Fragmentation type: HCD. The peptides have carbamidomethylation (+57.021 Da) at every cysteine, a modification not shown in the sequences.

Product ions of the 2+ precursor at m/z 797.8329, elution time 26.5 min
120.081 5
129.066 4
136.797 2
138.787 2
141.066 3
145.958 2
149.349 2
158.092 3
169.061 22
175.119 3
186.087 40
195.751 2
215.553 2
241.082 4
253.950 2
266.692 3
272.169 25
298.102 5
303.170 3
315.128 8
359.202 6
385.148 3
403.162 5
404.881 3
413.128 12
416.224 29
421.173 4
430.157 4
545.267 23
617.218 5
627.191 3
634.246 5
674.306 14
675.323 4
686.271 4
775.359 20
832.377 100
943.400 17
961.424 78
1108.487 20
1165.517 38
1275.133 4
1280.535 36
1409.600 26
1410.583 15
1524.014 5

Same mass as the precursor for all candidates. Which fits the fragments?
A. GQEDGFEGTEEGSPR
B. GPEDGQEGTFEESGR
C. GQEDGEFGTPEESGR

Option A: GQEDGFEGTEEGSPR.

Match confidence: 99%
What each peak is: 832.377 -> y8, 961.424 -> y9, 186.087 -> b2, 1165.517 -> y11, 1280.535 -> y12, 416.224 -> y4, 1409.600 -> y13, 272.169 -> y2, 545.267 -> y5, 169.061 -> b2-NH3, 1108.487 -> y10, 775.359 -> y7, 943.400 -> y9-H2O, 674.306 -> y6, 413.128 -> b4-NH3, 315.128 -> b3, 359.202 -> y3, 120.081 -> imm(F), 617.218 -> b6-NH3, 634.246 -> b6, 298.102 -> b3-NH3, 430.157 -> b4, 158.092 -> a2, 175.119 -> y1